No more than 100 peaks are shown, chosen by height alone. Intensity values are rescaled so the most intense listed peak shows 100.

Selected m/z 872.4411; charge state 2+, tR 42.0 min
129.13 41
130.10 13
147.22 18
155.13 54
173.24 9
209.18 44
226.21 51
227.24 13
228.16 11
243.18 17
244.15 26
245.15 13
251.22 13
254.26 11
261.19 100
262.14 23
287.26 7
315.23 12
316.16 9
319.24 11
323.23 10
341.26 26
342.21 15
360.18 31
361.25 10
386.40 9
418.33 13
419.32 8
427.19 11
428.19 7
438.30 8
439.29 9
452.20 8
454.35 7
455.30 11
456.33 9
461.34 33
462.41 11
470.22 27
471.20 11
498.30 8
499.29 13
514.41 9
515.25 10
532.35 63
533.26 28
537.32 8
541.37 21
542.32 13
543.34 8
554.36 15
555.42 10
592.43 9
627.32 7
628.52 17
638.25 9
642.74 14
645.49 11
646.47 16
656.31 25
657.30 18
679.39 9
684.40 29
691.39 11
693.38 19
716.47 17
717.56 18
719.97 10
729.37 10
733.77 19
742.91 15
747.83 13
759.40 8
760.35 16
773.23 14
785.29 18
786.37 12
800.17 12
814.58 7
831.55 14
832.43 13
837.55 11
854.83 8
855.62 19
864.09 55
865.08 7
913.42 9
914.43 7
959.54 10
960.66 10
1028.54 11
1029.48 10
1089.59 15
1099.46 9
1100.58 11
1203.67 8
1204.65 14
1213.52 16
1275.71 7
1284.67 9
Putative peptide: [+26.0157]-AKDEADEKDAIATVNK
Probability: 85%
Modifications: an acetaldehyde adduct on the N-terminus
Calculated mass: 1742.8687 Da
Precursor error: -0.6 ppm
Share of listed intensity explained: 44%
Measured neutral mass: 1742.868 Da
Order not shown by the fragments: A1-K2
What each peak is:
- 129.13: y1-H2O+
- 147.22: y1+
- 209.18: b2-NH3+
- 226.21: b2+
- 243.18: y2-H2O+
- 244.15: y2-NH3+
- 261.19: y2+
- 323.23: b3-H2O+
- 341.26: b3+
- 360.18: y3+
- 361.25: y3+ 13C
- 452.20: b4-H2O+
- 461.34: y4+
- 462.41: y4+ 13C
- 470.22: b4+
- 471.20: b4+ 13C
- 532.35: y5+
- 533.26: y5+ 13C
- 541.37: b5+
- 627.32: y6-H2O+
- 645.49: y6+
- 656.31: b6+
- 716.47: y7+
- 785.29: b7+
- 814.58: y8-NH3+
- 831.55: y8+
- 913.42: b8+
- 959.54: y9+
- 1028.54: b9+
- 1099.46: b10+
- 1203.67: y11+

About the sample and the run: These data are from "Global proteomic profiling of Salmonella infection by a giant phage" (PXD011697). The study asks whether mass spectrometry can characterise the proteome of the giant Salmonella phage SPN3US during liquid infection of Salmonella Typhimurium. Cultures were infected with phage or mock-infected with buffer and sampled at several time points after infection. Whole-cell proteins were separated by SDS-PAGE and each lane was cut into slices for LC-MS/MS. Sample details: organism: Salmonella enterica serovar Typhimurium; material: cells; medium: M9CA medium with glucose. Digestion of the proteins employed trypsin. The data come from Orbitrap Fusion Lumos. MS2 resolution: low (0.5 m/z tolerance).